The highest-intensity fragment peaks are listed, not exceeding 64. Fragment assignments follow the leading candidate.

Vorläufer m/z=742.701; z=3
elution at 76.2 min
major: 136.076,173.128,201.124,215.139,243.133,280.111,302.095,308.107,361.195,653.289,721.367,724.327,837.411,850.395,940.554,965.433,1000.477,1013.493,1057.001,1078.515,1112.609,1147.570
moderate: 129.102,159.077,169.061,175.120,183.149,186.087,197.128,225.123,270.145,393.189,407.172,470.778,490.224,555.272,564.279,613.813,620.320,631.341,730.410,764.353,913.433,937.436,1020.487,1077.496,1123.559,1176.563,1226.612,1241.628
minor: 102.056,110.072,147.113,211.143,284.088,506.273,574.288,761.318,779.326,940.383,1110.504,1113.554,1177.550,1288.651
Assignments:
Imm-E	102.056
Imm-H	110.072
Imm-Y	136.076
a(2)	173.128
y(1)	175.120
b(2)	201.124
b(3)-H2O	270.145
y(4)	490.224
b(11)-H2O^2	555.272
b(11)^2	564.279
b(12)^2	613.813
y(5)	653.289
precursor-CH4SO^3	721.367
y(6)	724.327
y(13)^2	764.353
y(7)	837.411
y(16)^2	913.433
y(8)	1000.477
y(18)^2	1013.493
y(19)^2	1057.001
precursor^2	1113.554
b(12)	1226.612
First choice: ISSLNLAHGSM(+15.99)VYLAYEGER - high, 99%
Chemical formula: C97H152N26O32S
Monoisotopic mass: 2225.0787 Da
Bond coverage: 11 of 19
Measured neutral mass: 2225.081 Da
Order not fixed by the main ion series: S3-L4, N5-A7, H8-M11, E17-E19

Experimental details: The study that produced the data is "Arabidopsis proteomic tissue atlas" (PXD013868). Sample source (organism): Arabidopsis thaliana. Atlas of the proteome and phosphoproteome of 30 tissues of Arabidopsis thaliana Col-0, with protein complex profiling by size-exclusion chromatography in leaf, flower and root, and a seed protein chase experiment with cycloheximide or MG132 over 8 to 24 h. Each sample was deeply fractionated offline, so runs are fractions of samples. Sample details: strain: Columbia-0; genotype: wild type. Digestion protease: trypsin. Setup: Q Exactive HF, HCD.